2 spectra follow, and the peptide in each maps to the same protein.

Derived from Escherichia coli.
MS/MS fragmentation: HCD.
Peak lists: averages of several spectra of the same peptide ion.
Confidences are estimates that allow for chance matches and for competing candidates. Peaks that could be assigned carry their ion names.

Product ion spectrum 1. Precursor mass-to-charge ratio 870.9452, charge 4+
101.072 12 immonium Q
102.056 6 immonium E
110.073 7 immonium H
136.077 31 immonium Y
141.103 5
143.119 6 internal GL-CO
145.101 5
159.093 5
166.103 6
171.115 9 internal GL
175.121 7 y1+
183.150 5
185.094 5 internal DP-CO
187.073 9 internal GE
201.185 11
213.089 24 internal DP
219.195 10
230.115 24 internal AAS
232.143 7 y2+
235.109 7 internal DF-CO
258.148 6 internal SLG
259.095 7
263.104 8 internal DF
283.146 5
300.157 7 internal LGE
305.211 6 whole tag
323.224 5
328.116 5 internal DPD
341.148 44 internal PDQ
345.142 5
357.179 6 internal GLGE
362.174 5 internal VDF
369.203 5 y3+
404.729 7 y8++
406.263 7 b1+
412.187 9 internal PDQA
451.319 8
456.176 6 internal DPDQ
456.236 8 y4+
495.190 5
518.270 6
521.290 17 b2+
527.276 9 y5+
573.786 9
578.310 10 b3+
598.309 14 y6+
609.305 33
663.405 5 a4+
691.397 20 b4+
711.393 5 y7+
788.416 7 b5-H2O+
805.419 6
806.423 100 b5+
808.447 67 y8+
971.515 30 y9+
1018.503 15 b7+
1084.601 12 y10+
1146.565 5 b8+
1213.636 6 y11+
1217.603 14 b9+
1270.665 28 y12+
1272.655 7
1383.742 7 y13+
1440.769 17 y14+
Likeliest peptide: (+304.21)-TDGLDPDQAVVDFYSLGLGEIYPIAASHGR
Reliability: firm

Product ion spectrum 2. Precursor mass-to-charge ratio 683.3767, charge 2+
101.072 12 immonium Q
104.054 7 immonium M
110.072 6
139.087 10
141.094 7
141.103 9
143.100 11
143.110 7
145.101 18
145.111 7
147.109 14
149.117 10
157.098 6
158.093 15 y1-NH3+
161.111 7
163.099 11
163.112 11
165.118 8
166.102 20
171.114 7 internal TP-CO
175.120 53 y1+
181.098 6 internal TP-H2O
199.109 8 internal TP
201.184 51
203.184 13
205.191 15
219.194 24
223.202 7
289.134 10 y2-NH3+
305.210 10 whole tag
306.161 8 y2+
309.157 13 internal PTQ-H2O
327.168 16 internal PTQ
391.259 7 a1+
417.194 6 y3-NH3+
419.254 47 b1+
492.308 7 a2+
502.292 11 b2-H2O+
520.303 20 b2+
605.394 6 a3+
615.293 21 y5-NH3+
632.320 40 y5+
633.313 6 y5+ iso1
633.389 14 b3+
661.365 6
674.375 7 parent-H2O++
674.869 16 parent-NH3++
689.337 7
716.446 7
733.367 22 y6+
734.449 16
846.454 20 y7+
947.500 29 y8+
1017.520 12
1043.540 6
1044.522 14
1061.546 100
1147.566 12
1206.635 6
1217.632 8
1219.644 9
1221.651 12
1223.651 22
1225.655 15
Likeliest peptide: (+304.21)-NTLTPTQMR
Reliability: firm

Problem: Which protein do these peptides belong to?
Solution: GTPase Der (der, P0A6P5).

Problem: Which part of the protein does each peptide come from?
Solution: TDGLDPDQAVVDFYSLGLGEIYPIAASHGR (120-149), NTLTPTQMR (469-477).

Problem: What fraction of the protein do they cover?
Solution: 39 of the 490 residues, or 8%.